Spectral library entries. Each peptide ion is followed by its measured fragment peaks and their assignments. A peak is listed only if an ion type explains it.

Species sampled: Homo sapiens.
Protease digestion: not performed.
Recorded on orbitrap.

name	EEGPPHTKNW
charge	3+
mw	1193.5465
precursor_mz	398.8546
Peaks
[84.045, 79] <imm(E-H2O)>
[84.081, 12] <imm(K-NH3)>
[102.055, 18] <a1>
[110.072, 10] <imm(H)>
[127.087, 47] <internal GP-CO>
[155.081, 29] <internal GP>
[159.092, 31] <imm(W)>
[205.097, 13] <y1>
[231.098, 10] <a2>
[235.120, 6] <internal PH>
[241.082, 36] <b2-H2O>
[302.113, 5] <y2-NH3>
[319.140, 6] <y2>
[343.175, 6] <y5++>
[460.226, 4] <y8-NH3++>
[464.260, 12] <internal PHTK>
[548.281, 6] <y4>
[578.304, 4] <internal PHTKN>
[685.344, 5] <y5>
[764.383, 29] <y6-H2O>
[782.393, 100] <y6>
[879.446, 51] <y7>
[936.470, 62] <y8>
Confidence in the match: 99%

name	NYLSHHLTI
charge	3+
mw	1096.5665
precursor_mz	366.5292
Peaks
[86.097, 100] <imm(L/I)>
[87.056, 14] <a1>
[110.072, 8] <imm(H)>
[132.102, 21] <y1>
[136.076, 17] <imm(Y)>
[215.139, 3] <y2-H2O>
[225.099, 2] <internal SH>
[233.150, 6] <y2>
[250.119, 17] <a2>
[251.150, 3] <internal HL>
[278.114, 2] <b2>
[344.147, 2] <internal SHH-H2O>
[354.196, 2] <y6++>
[362.158, 6] <internal SHH>
[475.240, 11] <internal LSHH>
[689.372, 12] <y6-H2O>
[707.387, 2] <y6>
[802.458, 4] <y7-H2O>
[820.465, 9] <y7>
Confidence in the match: 95%